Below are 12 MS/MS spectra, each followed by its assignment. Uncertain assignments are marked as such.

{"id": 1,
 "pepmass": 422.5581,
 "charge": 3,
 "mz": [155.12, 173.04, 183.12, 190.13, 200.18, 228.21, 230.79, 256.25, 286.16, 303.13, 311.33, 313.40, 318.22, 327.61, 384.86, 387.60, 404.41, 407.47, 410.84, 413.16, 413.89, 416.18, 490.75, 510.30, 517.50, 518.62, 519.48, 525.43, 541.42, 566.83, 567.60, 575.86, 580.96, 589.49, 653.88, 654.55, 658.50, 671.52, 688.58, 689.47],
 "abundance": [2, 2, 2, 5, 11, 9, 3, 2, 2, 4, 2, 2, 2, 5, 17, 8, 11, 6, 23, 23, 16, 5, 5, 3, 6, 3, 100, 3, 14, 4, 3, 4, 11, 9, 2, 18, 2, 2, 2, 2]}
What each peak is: no ion series assigned
Likeliest peptide: no confident match

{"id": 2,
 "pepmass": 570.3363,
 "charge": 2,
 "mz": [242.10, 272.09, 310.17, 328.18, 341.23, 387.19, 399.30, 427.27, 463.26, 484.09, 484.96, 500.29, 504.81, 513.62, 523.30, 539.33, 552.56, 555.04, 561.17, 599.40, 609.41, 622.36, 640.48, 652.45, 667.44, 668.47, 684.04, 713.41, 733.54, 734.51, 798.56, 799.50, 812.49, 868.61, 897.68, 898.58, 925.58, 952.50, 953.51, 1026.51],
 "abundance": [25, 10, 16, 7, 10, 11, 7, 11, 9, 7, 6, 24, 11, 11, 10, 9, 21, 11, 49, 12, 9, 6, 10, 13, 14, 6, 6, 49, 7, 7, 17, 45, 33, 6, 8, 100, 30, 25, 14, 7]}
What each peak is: no ion series assigned
Likeliest peptide: none found

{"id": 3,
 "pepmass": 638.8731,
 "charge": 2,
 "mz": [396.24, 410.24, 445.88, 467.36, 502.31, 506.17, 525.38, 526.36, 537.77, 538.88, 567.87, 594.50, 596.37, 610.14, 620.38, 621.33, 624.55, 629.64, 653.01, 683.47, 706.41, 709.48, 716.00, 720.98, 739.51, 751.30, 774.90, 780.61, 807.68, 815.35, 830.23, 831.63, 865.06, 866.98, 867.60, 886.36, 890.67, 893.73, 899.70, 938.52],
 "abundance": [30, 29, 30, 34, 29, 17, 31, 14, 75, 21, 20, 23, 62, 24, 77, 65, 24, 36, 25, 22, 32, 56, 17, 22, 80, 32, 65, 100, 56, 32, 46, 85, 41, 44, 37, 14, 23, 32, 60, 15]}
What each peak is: no ion series assigned
Likeliest peptide: unassigned

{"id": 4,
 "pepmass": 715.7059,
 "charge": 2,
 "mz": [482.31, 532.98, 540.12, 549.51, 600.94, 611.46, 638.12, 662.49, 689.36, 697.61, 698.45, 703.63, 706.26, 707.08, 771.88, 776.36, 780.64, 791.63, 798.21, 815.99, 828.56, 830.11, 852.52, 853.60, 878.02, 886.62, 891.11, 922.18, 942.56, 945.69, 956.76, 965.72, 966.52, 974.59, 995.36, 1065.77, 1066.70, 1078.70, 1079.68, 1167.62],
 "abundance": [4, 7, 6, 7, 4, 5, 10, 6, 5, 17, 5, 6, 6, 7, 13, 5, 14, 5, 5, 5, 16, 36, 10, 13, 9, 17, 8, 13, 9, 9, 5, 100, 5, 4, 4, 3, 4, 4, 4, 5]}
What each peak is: no ion series assigned
Likeliest peptide: no reliable match

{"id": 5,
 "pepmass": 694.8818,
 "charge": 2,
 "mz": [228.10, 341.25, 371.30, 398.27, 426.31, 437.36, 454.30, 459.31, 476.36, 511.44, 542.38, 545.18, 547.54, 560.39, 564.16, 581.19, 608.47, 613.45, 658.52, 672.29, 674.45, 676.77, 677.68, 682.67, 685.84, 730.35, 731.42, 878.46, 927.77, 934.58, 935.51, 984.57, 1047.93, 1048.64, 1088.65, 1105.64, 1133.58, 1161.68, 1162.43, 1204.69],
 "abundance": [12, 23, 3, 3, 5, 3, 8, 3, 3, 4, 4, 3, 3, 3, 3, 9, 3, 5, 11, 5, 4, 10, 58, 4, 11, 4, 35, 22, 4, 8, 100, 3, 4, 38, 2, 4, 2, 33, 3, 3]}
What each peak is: no ion series assigned
Likeliest peptide: no confident match

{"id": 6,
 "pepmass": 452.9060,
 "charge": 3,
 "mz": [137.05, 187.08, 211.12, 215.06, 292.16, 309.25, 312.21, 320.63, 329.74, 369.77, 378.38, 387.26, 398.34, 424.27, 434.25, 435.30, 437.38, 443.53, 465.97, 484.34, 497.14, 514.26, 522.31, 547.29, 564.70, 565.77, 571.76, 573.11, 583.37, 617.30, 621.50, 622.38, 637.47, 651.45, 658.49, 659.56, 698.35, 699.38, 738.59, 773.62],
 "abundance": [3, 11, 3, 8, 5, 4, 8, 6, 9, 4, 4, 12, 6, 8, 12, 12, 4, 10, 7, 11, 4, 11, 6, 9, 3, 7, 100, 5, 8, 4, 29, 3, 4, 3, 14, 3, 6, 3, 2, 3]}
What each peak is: no ion series assigned
Likeliest peptide: unassigned

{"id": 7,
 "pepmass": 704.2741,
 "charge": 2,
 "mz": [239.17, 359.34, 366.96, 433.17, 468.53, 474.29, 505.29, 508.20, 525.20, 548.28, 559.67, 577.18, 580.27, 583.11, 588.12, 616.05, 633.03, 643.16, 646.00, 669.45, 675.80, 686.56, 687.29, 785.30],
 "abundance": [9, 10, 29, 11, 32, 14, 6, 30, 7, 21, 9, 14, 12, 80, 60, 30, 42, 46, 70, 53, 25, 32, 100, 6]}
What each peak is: no ion series assigned
Likeliest peptide: no confident match

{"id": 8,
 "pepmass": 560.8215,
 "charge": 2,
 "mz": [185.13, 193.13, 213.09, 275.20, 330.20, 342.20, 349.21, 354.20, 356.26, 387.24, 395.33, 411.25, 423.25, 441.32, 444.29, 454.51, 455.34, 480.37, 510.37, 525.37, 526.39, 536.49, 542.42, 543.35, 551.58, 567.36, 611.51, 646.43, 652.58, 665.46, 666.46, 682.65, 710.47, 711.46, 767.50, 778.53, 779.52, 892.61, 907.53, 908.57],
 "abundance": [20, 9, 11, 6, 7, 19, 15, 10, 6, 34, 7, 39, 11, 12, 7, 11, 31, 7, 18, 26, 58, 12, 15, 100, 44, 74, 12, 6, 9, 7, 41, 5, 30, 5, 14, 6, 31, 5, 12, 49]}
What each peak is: 666.46 is y5, 779.52 is y6 +L, 907.53 is y7 +Q, 454.51 is y7^2, 342.20 is b3 +VNQ, 455.34 is b4 +L, 665.46 is b6-H2O, 551.58 is precursor-H2O^2
Likeliest peptide: VNQLLDKYK
Assignment confidence: low

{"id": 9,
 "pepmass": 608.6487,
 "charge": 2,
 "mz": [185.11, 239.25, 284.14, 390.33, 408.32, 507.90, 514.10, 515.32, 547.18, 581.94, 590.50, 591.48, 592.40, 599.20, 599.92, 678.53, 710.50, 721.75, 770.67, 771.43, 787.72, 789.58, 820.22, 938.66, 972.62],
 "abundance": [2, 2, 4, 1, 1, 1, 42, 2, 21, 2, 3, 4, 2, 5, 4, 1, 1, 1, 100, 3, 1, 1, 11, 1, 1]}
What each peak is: no ion series assigned
Likeliest peptide: unidentified

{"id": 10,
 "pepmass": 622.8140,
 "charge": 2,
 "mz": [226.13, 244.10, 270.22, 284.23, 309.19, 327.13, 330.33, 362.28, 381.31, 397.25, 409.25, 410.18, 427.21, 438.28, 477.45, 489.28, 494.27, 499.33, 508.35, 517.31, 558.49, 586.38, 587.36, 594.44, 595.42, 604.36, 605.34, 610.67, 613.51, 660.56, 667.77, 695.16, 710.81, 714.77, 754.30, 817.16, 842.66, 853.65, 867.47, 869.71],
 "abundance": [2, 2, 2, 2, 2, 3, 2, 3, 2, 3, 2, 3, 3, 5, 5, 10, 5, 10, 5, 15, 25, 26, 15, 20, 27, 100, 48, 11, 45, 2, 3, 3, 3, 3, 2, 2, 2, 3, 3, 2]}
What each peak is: no ion series assigned
Likeliest peptide: none found

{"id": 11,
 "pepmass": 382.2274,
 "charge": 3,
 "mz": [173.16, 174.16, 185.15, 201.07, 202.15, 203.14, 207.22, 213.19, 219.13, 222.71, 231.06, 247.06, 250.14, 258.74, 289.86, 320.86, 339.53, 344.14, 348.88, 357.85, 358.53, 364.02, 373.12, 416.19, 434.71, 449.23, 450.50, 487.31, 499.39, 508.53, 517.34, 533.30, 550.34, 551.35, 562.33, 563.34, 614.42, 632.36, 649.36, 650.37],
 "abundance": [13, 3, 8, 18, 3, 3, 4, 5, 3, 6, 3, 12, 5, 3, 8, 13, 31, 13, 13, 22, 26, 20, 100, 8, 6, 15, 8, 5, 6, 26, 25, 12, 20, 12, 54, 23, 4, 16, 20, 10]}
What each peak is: 517.34 is y5, 373.12 is y7^2 +RA, 416.19 is y8^2 +S, 508.53 is y10^2 +LA, 339.53 is y10^3
Likeliest peptide: ELASRAVSAIK
Assignment confidence: very low
Other contenders: IVTDGKDKLR [very low]

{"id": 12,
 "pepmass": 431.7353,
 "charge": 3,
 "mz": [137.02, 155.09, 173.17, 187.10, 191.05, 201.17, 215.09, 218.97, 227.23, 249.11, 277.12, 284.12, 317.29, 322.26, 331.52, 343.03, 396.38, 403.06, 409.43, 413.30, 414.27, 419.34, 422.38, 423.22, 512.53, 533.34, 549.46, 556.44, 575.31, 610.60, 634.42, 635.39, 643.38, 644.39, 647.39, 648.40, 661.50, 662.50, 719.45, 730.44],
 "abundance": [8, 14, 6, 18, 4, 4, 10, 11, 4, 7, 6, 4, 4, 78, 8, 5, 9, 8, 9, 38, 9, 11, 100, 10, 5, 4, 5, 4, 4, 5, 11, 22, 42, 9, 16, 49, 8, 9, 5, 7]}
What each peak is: no ion series assigned
Likeliest peptide: unassigned

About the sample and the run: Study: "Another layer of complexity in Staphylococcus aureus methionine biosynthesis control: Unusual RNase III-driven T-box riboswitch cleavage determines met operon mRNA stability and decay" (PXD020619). Taxonomy: Staphylococcus aureus subsp. aureus str. Newman. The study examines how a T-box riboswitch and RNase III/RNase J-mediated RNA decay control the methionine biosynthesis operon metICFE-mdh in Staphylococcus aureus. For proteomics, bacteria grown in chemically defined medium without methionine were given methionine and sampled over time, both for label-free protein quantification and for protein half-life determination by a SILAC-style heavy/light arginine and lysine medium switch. The digestion used trypsin. Low-resolution MS/MS; allow 0.5 m/z on fragment masses.